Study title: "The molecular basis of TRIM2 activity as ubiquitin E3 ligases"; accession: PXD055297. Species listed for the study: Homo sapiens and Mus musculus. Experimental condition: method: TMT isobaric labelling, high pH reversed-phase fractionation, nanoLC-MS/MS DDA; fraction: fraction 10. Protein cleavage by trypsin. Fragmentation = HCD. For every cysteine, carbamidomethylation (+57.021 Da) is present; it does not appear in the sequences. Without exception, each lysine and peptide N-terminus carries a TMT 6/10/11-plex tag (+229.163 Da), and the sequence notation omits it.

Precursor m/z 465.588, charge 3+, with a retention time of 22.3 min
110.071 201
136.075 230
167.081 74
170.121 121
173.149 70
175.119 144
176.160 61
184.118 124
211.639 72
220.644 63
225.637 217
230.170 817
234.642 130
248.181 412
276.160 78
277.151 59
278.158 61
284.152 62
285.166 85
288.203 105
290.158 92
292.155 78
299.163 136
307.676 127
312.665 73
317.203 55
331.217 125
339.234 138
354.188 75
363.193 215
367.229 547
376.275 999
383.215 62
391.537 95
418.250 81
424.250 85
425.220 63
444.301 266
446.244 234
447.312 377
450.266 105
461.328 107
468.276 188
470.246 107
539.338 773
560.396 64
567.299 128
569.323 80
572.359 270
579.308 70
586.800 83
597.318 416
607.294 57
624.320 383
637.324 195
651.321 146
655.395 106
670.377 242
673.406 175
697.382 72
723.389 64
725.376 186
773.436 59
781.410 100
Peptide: HTEQMYK (98%)
Modified residues: only the fixed ones | Molecular formula: C56[13C]8H101N13[15N]2O17S | Monoisotopic mass: 1393.7430 Da | Explained intensity: 55% | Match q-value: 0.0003 | Precursor neutral mass: 1393.742 Da
Peak assignments:
110.071 201 imm. H
136.075 230 imm. Y
167.081 74 ?
170.121 121 ?
173.149 70 ?
175.119 144 ?
176.160 61 ?
184.118 124 b1²⁺
211.639 72 ?
220.644 63 ?
225.637 217 b2-H2O²⁺
230.170 817 whole tag
234.642 130 b2²⁺
248.181 412 ?
276.160 78 ?
277.151 59 ?
278.158 61 ?
284.152 62 ?
285.166 85 ?
288.203 105 ?
290.158 92 b3-H2O²⁺
292.155 78 ?
299.163 136 b3²⁺
307.676 127 ?
312.665 73 ?
317.203 55 ?
331.217 125 ?
339.234 138 a1
354.188 75 b4-H2O²⁺
363.193 215 b4²⁺
367.229 547 b1
376.275 999 y1
383.215 62 ?
391.537 95 ?
418.250 81 ?
424.250 85 ?
425.220 63 ?
444.301 266 ?
446.244 234 ?
447.312 377 ?
450.266 105 b2-H2O
461.328 107 ?
468.276 188 b2
470.246 107 ?
539.338 773 y2
560.396 64 ?
567.299 128 ?
569.323 80 a3
572.359 270 ?
579.308 70 b3-H2O
586.800 83 ?
597.318 416 b3
607.294 57 ?
624.320 383 ?
637.324 195 ?
651.321 146 ?
655.395 106 ?
670.377 242 y3
673.406 175 ?
697.382 72 a4
723.389 64 ?
725.376 186 b4
773.436 59 ?
781.410 100 y4-NH3